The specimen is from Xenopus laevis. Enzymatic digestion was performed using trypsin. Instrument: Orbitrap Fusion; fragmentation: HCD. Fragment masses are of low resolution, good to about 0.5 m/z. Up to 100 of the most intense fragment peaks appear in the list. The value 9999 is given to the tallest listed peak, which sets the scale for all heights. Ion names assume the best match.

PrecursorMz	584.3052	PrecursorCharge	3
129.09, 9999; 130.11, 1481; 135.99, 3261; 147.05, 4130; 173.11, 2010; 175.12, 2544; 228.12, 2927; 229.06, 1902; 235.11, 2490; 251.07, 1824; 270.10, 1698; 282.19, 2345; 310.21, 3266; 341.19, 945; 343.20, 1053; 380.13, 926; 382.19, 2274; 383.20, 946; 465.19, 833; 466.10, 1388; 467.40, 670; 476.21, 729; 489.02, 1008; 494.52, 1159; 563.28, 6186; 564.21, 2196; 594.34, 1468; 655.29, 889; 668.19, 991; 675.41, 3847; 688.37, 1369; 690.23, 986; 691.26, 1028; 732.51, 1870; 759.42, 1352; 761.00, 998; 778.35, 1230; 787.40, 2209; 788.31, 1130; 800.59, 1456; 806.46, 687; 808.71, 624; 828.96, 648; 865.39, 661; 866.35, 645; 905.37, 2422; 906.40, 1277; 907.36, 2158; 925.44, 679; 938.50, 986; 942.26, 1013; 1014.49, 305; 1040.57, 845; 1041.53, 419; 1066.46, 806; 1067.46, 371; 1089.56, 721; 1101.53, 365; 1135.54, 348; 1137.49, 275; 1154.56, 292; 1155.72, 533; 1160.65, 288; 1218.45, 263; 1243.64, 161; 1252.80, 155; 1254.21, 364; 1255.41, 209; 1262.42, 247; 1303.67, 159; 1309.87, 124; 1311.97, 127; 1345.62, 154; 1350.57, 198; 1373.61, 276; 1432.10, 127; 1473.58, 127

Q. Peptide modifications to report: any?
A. No, none.

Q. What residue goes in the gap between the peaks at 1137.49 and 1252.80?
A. Peak-to-peak difference 115.31; matches aspartate (D), residue mass 115.03.

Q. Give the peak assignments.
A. 563.28 = y5 | 147.05 = a2 | 675.41 = y12(2+) | 310.21 = y2 | 135.99 = immonium Y | 175.12 = b2 | 282.19 = y5(2+) | 564.21 = y5 iso1 | 732.51 = y13(2+) | 270.10 = b3-H2O | 466.10 = y4 | 343.20 = b7(2+) | 942.26 = b9 | 668.19 = b7-NH3 | 938.50 = y8 | 380.13 = y10(3+) | 1066.46 = y9 | 1089.56 = b10 | 925.44 = b9-NH3 | 1067.46 = y9 iso1 | 1137.49 = y10 | 1252.80 = y11

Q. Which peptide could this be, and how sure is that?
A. SSLNPDAKEFVPGVKY, probability 0.99

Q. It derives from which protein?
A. Polyadenylate-binding protein-interacting protein 2B (XELAEV_18008780mg, A0A974HZY9), residues 110 to 125; the same sequence is also encoded elsewhere (other genes: 1).

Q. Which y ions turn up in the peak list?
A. y2, y4, y5, y8, y9, y10, y11, y12 and y13.